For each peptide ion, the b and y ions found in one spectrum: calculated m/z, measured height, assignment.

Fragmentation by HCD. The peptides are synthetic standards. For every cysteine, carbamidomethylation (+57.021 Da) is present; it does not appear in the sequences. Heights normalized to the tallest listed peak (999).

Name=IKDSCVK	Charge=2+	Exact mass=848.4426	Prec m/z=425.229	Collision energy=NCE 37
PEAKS
mz:147.1128 intensity:230 ion:y1
mz:242.1863 intensity:25 ion:b2
mz:246.1812 intensity:278 ion:y2
mz:357.2133 intensity:19 ion:b3
mz:368.6866 intensity:117 ion:y6 2+
mz:406.2119 intensity:188 ion:y3
mz:493.2439 intensity:507 ion:y4
mz:604.2759 intensity:6 ion:b5
mz:608.2708 intensity:999 ion:y5
mz:736.3658 intensity:399 ion:y6
//

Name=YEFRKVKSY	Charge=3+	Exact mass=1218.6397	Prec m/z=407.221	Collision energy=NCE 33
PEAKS
mz:182.0812 intensity:525 ion:y1
mz:269.1132 intensity:493 ion:y2
mz:293.1132 intensity:91 ion:b2
mz:312.6894 intensity:27 ion:y5 2+
mz:390.7400 intensity:34 ion:y6 2+
mz:397.2082 intensity:136 ion:y3
mz:412.2267 intensity:36 ion:b6 2+
mz:464.2742 intensity:717 ion:y7 2+
mz:476.2742 intensity:110 ion:b7 2+
mz:496.2766 intensity:38 ion:y4
mz:519.7902 intensity:383 ion:b8 2+
mz:528.7955 intensity:999 ion:y8 2+
mz:596.2827 intensity:23 ion:b4
mz:624.3715 intensity:45 ion:y5
mz:724.3777 intensity:73 ion:b5
mz:780.4727 intensity:17 ion:y6
mz:823.4461 intensity:66 ion:b6
//

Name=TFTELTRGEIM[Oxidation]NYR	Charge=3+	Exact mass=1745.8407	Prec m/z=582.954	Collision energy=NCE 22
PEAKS
mz:249.1234 intensity:174 ion:b2
mz:350.1711 intensity:20 ion:b3
mz:356.6760 intensity:3 ion:y5 2+
mz:452.2252 intensity:6 ion:y3
mz:479.2137 intensity:7 ion:b4
mz:518.2589 intensity:4 ion:b9 2+
mz:527.7585 intensity:16 ion:y8 2+
mz:578.2824 intensity:67 ion:y9 2+
mz:592.2977 intensity:2 ion:b5
mz:599.2606 intensity:13 ion:y4
mz:634.8244 intensity:88 ion:y10 2+
mz:699.3457 intensity:131 ion:y11 2+
mz:712.3447 intensity:9 ion:y5
mz:749.8696 intensity:999 ion:y12 2+
mz:823.4037 intensity:35 ion:y13 2+
mz:898.4088 intensity:3 ion:y7
mz:1035.5105 intensity:7 ion:b9
//

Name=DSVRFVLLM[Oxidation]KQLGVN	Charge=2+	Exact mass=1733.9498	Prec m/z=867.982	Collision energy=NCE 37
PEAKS
mz:133.0608 intensity:273 ion:y1
mz:232.1292 intensity:95 ion:y2
mz:289.1506 intensity:40 ion:y3
mz:402.2347 intensity:68 ion:y4
mz:409.2320 intensity:33 ion:b7 2+
mz:458.2358 intensity:210 ion:b4
mz:465.7740 intensity:34 ion:b8 2+
mz:530.2933 intensity:29 ion:y5
mz:605.3042 intensity:167 ion:b5
mz:667.3685 intensity:221 ion:b11 2+
mz:704.3726 intensity:466 ion:b6
mz:723.9105 intensity:33 ion:b12 2+
mz:752.4213 intensity:58 ion:b13 2+
mz:817.4567 intensity:856 ion:b7
mz:930.5407 intensity:999 ion:b8
mz:1031.5918 intensity:130 ion:y9
mz:1077.5762 intensity:459 ion:b9
mz:1205.6711 intensity:150 ion:b10
mz:1333.7296 intensity:34 ion:b11
//

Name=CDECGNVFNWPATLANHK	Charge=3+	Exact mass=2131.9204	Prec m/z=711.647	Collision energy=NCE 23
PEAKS
mz:147.1128 intensity:22 ion:y1
mz:276.0649 intensity:144 ion:b2
mz:398.2146 intensity:20 ion:y3
mz:405.1075 intensity:107 ion:b3
mz:426.2403 intensity:463 ion:y8 2+
mz:469.2518 intensity:40 ion:y4
mz:519.2800 intensity:159 ion:y9 2+
mz:565.1381 intensity:46 ion:b4
mz:582.3358 intensity:42 ion:y5
mz:649.8356 intensity:87 ion:y11 2+
mz:683.3835 intensity:91 ion:y6
mz:699.3699 intensity:60 ion:y12 2+
mz:736.2025 intensity:65 ion:b6
mz:754.4206 intensity:90 ion:y7
mz:756.3913 intensity:21 ion:y13 2+
mz:784.9020 intensity:138 ion:y14 2+
mz:835.2709 intensity:236 ion:b7
mz:851.4734 intensity:999 ion:y8
mz:864.9174 intensity:164 ion:y15 2+
mz:929.4387 intensity:191 ion:y16 2+
mz:982.3394 intensity:59 ion:b8
mz:986.9521 intensity:50 ion:y17 2+
mz:1037.5527 intensity:93 ion:y9
mz:1096.3822 intensity:254 ion:b9
mz:1151.5956 intensity:69 ion:y10
mz:1282.4615 intensity:70 ion:b10
//

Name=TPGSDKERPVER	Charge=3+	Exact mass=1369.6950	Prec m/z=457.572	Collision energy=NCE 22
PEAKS
mz:175.1190 intensity:34 ion:y1
mz:199.1077 intensity:140 ion:b2
mz:256.1292 intensity:15 ion:b3
mz:328.6956 intensity:13 ion:y5 2+
mz:343.1612 intensity:10 ion:b4
mz:393.2169 intensity:11 ion:y6 2+
mz:436.2170 intensity:60 ion:b8 2+
mz:457.2643 intensity:310 ion:y7 2+
mz:500.2827 intensity:43 ion:y4
mz:514.7778 intensity:59 ion:y8 2+
mz:558.2938 intensity:100 ion:y9 2+
mz:586.2831 intensity:13 ion:b6
mz:586.8046 intensity:999 ion:y10 2+
mz:598.7990 intensity:70 ion:b11 2+
mz:635.3309 intensity:301 ion:y11 2+
//

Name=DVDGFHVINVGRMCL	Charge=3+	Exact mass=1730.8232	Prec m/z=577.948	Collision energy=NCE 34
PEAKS
mz:132.1019 intensity:999 ion:y1
mz:215.1026 intensity:442 ion:b2
mz:292.1326 intensity:116 ion:y2
mz:579.2742 intensity:77 ion:y4
mz:599.8128 intensity:264 ion:y10 2+
mz:636.2956 intensity:608 ion:y5
mz:671.2784 intensity:126 ion:b6
mz:701.8577 intensity:201 ion:y12 2+
mz:735.3640 intensity:285 ion:y6
mz:759.3712 intensity:524 ion:y13 2+
mz:849.4070 intensity:691 ion:y7
mz:962.4910 intensity:975 ion:y8
mz:1061.5594 intensity:521 ion:y9
mz:1198.6183 intensity:70 ion:y10
//

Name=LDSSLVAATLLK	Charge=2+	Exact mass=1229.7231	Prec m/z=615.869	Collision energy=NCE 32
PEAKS
mz:147.1128 intensity:406 ion:y1
mz:229.1183 intensity:843 ion:b2
mz:260.1969 intensity:229 ion:y2
mz:316.1503 intensity:134 ion:b3
mz:373.2809 intensity:137 ion:y3
mz:474.3286 intensity:160 ion:y4
mz:545.3657 intensity:153 ion:y5
mz:615.3348 intensity:871 ion:b6
mz:715.4713 intensity:999 ion:y7
mz:828.5553 intensity:387 ion:y8
mz:915.5873 intensity:287 ion:y9
mz:1002.6194 intensity:515 ion:y10
mz:1117.6464 intensity:249 ion:y11
//

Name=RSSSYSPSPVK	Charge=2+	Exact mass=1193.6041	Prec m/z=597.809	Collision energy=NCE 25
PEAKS
mz:147.1128 intensity:412 ion:y1
mz:331.1725 intensity:26 ion:b3
mz:343.2340 intensity:624 ion:y3
mz:389.2107 intensity:70 ion:y7 2+
mz:418.2045 intensity:19 ion:b4
mz:426.6960 intensity:100 ion:b8 2+
mz:430.2660 intensity:20 ion:y4
mz:475.2223 intensity:197 ion:b9 2+
mz:524.7565 intensity:88 ion:b10 2+
mz:527.3188 intensity:158 ion:y5
mz:581.2678 intensity:70 ion:b5
mz:614.3508 intensity:58 ion:y6
mz:668.2998 intensity:323 ion:b6
mz:765.3526 intensity:32 ion:b7
mz:852.3846 intensity:999 ion:b8
mz:864.4462 intensity:24 ion:y8
mz:1038.5103 intensity:101 ion:y10
mz:1048.5059 intensity:765 ion:b10
//

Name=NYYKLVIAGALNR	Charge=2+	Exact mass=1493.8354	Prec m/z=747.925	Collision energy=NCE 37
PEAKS
mz:175.1190 intensity:208 ion:y1
mz:278.1135 intensity:400 ion:b2
mz:289.1619 intensity:34 ion:y2
mz:441.1768 intensity:330 ion:b3
mz:473.2831 intensity:32 ion:y4
mz:530.3045 intensity:224 ion:y5
mz:569.2719 intensity:26 ion:b4
mz:601.3416 intensity:446 ion:y6
mz:682.3559 intensity:132 ion:b5
mz:714.4257 intensity:657 ion:y7
mz:781.4243 intensity:41 ion:b6
mz:813.4941 intensity:911 ion:y8
mz:926.5782 intensity:999 ion:y9
mz:1054.6731 intensity:448 ion:y10
mz:1217.7365 intensity:255 ion:y11
//

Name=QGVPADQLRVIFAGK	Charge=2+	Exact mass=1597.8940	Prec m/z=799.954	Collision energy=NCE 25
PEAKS
mz:147.1128 intensity:120 ion:y1
mz:186.0873 intensity:219 ion:b2
mz:204.1343 intensity:183 ion:y2
mz:275.1714 intensity:194 ion:y3
mz:285.1557 intensity:794 ion:b3
mz:422.2398 intensity:200 ion:y4
mz:535.3239 intensity:74 ion:y5
mz:568.2725 intensity:81 ion:b6
mz:657.8801 intensity:999 ion:y12 2+
mz:1031.6360 intensity:127 ion:y9
mz:1177.6688 intensity:164 ion:b11
mz:1314.7528 intensity:933 ion:y12
mz:1395.7743 intensity:82 ion:b13
//

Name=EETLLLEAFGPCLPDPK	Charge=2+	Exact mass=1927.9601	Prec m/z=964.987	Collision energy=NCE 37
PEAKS
mz:147.1128 intensity:59 ion:y1
mz:244.1656 intensity:999 ion:y2
mz:259.0925 intensity:239 ion:b2
mz:359.1925 intensity:27 ion:y3
mz:360.1401 intensity:285 ion:b3
mz:442.2207 intensity:13 ion:y8 2+
mz:456.2453 intensity:429 ion:y4
mz:473.2242 intensity:124 ion:b4
mz:569.3293 intensity:96 ion:y5
mz:586.3083 intensity:70 ion:b5
mz:699.3923 intensity:18 ion:b6
mz:729.3600 intensity:20 ion:y6
mz:826.4128 intensity:108 ion:y7
mz:828.4349 intensity:13 ion:b7
mz:883.4342 intensity:159 ion:y8
mz:899.4720 intensity:5 ion:b8
mz:1030.5027 intensity:64 ion:y9
mz:1101.5398 intensity:57 ion:y10
mz:1103.5619 intensity:7 ion:b10
mz:1230.5823 intensity:39 ion:y11
mz:1343.6664 intensity:24 ion:y12
mz:1456.7505 intensity:8 ion:y13
//

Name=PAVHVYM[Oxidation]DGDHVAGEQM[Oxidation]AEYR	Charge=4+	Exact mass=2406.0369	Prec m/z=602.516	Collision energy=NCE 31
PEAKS
mz:169.0972 intensity:368 ion:b2
mz:175.1190 intensity:282 ion:y1
mz:268.1656 intensity:228 ion:b3
mz:334.1818 intensity:68 ion:b6 2+
mz:338.1823 intensity:507 ion:y2
mz:405.2245 intensity:305 ion:b4
mz:413.5135 intensity:98 ion:b11 3+
mz:467.2249 intensity:455 ion:y3
mz:504.2929 intensity:211 ion:b5
mz:532.2367 intensity:80 ion:b15 3+
mz:538.2620 intensity:999 ion:y4
mz:585.2664 intensity:260 ion:y10 2+
mz:619.7666 intensity:377 ion:b11 2+
mz:669.3008 intensity:145 ion:b12 2+
mz:685.2974 intensity:200 ion:y5
mz:704.8193 intensity:167 ion:b13 2+
mz:733.3301 intensity:214 ion:b14 2+
mz:797.8514 intensity:227 ion:b15 2+
mz:861.8807 intensity:167 ion:b16 2+
//